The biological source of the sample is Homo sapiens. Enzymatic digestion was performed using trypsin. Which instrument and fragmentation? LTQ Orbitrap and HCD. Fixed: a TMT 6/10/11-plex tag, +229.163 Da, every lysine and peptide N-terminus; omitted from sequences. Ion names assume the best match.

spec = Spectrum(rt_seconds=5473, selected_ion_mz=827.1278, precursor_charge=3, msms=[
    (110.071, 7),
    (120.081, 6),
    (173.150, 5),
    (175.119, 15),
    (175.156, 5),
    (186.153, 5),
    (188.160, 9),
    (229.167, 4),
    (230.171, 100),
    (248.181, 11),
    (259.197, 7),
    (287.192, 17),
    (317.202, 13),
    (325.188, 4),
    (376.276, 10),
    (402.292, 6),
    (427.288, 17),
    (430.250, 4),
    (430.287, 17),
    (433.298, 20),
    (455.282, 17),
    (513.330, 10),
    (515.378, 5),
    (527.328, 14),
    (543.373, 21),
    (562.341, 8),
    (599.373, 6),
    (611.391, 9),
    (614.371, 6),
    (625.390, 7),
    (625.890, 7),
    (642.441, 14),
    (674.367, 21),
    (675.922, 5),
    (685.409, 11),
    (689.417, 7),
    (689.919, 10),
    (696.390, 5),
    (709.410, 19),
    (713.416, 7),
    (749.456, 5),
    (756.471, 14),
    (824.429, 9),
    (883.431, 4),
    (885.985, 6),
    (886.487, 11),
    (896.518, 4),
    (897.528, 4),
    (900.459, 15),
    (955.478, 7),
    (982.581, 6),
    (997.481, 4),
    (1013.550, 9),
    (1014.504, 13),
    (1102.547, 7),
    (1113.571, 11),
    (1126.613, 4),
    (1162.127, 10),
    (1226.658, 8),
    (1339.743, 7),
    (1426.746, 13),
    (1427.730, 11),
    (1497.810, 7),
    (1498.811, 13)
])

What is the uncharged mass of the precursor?
The value is 2478.362 Da, the product of (m/z − 1.00728) and 3.

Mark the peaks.
120.081 is imm. F, 230.171 is intact tag, 259.197 is a1+, 287.192 is b1+, 325.188 is internal PVQ, 376.276 is y1+, 427.288 is a3+, 433.298 is y2+, 455.282 is b3+, 527.328 is b7++, 562.341 is y3+, 599.373 is internal PGSK, 625.390 is b9++, 625.890 is b9++ M+1, 689.417 is b10++, 689.919 is b10++ M+1, 696.390 is b6+, 709.410 is y4+, 824.429 is y5+, 885.985 is b13++, 886.487 is b13++ M+1, 955.478 is y6+, 1102.547 is y7+

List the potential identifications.
  GPAPGSKPVQFMDFEGK, 0.99

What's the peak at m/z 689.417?
The ion b10++ accounts for m/z 689.417: the first 10 residues (GPAPGSKPVQ), charge 2+.

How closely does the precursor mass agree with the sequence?
We calculate m/z 827.1256, so the error is +2.7 ppm.

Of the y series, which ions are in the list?
y1, y2, y3, y4, y5, y6 and y7.